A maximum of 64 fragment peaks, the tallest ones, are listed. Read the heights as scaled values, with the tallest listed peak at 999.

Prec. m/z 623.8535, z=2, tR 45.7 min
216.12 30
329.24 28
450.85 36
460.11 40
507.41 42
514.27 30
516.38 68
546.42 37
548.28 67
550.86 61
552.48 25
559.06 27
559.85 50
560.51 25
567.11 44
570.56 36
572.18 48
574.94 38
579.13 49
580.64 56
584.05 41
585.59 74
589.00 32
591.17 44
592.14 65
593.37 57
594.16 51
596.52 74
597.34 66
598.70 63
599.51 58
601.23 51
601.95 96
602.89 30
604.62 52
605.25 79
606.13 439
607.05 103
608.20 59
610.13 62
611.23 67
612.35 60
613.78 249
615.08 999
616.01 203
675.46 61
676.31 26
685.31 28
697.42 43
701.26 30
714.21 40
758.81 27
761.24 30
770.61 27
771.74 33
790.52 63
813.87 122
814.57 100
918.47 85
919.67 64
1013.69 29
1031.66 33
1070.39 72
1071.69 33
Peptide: NTIKDEKIASK
How sure: moderate, 70%
Other possibilities: NTLKDEKIASK (very weak, 30%)
The I/L forms fit the peaks equally well.
Precursor neutral mass: 1245.692 Da
Peak annotations, assuming the first: 329.24 (b(3)), 546.42 (y(5)), 615.08 (p-H2O++), 675.46 (y(6)), 676.31 (y(6) isotope), 701.26 (b(6)), 790.52 (y(7)), 918.47 (y(8)), 1031.66 (y(9))

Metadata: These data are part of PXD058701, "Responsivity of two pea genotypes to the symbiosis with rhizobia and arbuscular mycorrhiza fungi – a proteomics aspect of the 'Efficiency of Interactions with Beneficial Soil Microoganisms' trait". Sample: Lathyrus oleraceus. Sample conditions: strain: k-8274 (cv. Vendevil, highly responsive); material: root; treatment: Rhizobium leguminosarum bv. viciae RCAM 1026 + arbuscular mycorrhizal fungi; time: 4 weeks growth; medium: non-sterile soil. Protein digestion was performed with trypsin. Fragment spectra were generated by CID and measured on LTQ Orbitrap. MS2 resolution: low (0.5 m/z tolerance).